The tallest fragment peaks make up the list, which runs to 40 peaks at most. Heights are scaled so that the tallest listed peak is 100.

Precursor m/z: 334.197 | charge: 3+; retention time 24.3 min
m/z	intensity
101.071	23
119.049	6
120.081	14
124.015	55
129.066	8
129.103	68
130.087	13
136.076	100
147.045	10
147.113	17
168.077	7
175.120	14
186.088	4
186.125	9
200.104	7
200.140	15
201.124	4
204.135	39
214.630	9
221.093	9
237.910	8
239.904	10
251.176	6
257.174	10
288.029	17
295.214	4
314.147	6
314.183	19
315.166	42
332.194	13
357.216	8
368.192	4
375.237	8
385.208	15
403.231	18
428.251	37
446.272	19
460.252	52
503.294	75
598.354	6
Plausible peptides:
* AKLDLGAQGK 99%
Chemical formula: C43H77N13O14
Theoretical neutral mass: 999.5713 Da
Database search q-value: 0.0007
Protein match: E3 SUMO-protein ligase CBX4 (CBX4, O00257)
Taxon: Homo sapiens
Order not shown by the fragments: A1-K2, L3-D4
Labelled peaks:
- imm(Q), 101.071
- y1-H2O, 129.103
- y1-NH3, 130.087
- y1, 147.113
- y2-H2O, 186.125
- b2, 200.140
- y2, 204.135
- b4(2+), 214.630
- b3-H2O, 295.214
- int GAQG, 314.147
- y3-H2O, 314.183
- y3-NH3, 315.166
- y3, 332.194
- int KLD, 357.216
- y4, 403.231
- b4, 428.251
- y5, 460.252
- b6, 598.354

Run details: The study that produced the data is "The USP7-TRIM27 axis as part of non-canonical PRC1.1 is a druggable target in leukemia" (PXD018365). This one is from Homo sapiens. GFP-Trap pull-downs from K562 nuclear extracts; short NuPAGE run, single-slice in-gel trypsin digestion; nano-LC C18 (50 cm) 90 min gradient on Q Exactive Plus, data-dependent top-10 HCD; MaxQuant LFQ/iBAQ. The sample: strain: K562; genotype: expressing GFP-RING1B; treatment: vehicle (DMSO); extract: GFP-Trap pull-down. Digest: trypsin. Spectra were acquired by HCD fragmentation.